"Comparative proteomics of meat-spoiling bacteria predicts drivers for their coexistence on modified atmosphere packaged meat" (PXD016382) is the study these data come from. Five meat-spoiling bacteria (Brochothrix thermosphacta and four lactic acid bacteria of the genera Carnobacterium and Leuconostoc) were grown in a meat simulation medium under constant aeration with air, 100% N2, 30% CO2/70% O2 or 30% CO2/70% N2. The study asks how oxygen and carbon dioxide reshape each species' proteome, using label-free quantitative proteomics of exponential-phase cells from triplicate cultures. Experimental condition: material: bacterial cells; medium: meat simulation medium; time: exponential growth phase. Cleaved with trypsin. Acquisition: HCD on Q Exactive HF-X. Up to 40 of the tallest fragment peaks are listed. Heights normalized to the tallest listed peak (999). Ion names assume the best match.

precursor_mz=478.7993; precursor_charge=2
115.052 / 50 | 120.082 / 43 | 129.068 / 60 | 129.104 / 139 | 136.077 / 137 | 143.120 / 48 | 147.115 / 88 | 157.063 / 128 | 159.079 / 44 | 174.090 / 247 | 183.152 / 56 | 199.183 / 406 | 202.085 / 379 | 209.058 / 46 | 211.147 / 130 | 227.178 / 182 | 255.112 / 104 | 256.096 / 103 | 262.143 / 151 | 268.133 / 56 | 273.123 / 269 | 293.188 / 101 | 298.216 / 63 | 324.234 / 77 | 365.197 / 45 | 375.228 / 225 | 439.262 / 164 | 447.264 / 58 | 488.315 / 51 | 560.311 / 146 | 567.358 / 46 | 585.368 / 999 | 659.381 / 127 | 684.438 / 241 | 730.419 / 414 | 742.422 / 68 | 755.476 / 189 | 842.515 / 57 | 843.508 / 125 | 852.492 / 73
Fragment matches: 147.115 y1, 262.143 y2, 375.228 y3, 560.311 y5, 659.381 y6, 730.419 y7, 843.508 y8, 227.178 b2, 298.216 b3, 129.104 y1-H2O, 199.183 a2
Interpretation: ILAVGQLDK
Confidence: very strong, 99%
Modifications: none | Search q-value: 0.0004 | Protein's organism: Leuconostoc gelidum | Measured neutral mass: 955.584 Da | Order not fixed by the main ion series: G5-Q6